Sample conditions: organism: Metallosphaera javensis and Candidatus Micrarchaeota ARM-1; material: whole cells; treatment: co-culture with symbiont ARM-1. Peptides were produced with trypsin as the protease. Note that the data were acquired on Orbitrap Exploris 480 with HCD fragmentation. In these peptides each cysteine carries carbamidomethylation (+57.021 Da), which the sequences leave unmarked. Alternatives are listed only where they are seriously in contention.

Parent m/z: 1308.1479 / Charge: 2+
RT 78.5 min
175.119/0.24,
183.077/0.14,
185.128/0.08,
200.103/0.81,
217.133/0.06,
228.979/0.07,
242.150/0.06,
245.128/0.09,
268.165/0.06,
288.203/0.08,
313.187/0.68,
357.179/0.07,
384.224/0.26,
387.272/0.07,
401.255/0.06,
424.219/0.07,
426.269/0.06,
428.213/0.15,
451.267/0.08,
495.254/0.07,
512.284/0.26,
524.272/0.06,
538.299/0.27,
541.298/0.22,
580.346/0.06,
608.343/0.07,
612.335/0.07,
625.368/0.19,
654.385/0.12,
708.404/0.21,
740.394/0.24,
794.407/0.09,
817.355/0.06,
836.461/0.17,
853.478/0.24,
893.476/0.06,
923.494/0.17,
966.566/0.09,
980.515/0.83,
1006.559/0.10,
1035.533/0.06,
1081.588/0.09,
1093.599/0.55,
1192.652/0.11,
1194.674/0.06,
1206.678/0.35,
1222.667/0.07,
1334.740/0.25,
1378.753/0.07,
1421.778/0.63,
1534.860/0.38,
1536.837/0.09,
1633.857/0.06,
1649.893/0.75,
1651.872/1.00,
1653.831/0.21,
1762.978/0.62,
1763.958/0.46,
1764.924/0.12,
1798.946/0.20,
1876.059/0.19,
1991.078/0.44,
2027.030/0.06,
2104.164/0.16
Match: GTESDVDLFPTNFSVLVEYDVLR
Posterior probability: 85%
Formula: C118H179N27O40
Precursor error: +0.4 ppm
Cleavages seen: 10 of 22
Order taken from the database: G1-V6, D7-L8, P10-F13, S14-V15, E18-D20
Interpreted peaks: y1+ 175.12 | y2+ 288.20 | y3+ 387.27 | y6+ 794.41 | b8+ 817.36 | y7+ 893.48 | y8+ 1006.56 | y10+ 1192.65 | y14-H2O+ 1633.86 | y14+ 1651.87 | y15+ 1798.95 | y17+ 2027.03